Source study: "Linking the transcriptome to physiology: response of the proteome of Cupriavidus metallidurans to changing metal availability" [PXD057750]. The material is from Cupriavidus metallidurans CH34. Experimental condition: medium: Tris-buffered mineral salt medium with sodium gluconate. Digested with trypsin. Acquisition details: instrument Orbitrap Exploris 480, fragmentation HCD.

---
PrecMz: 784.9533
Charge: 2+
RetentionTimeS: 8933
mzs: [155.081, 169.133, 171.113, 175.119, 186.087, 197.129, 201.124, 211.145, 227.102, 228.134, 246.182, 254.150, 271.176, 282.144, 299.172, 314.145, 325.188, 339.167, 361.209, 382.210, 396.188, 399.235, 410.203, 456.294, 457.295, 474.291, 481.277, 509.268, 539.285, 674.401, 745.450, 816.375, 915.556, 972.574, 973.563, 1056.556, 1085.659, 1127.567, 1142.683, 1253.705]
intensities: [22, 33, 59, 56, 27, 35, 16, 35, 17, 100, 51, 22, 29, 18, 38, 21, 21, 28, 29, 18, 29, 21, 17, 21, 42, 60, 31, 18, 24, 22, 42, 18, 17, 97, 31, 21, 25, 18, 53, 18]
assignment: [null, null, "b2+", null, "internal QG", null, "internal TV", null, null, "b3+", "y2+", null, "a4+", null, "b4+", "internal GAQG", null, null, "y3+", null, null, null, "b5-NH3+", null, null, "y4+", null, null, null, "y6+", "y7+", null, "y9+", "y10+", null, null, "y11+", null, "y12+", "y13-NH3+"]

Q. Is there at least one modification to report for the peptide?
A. No reportable modification.

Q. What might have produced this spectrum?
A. GIGAQGLGGLATVLDVK (confident, 99%)

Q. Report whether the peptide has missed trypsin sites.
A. None were missed.

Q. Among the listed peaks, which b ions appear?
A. b2, b3 and b4.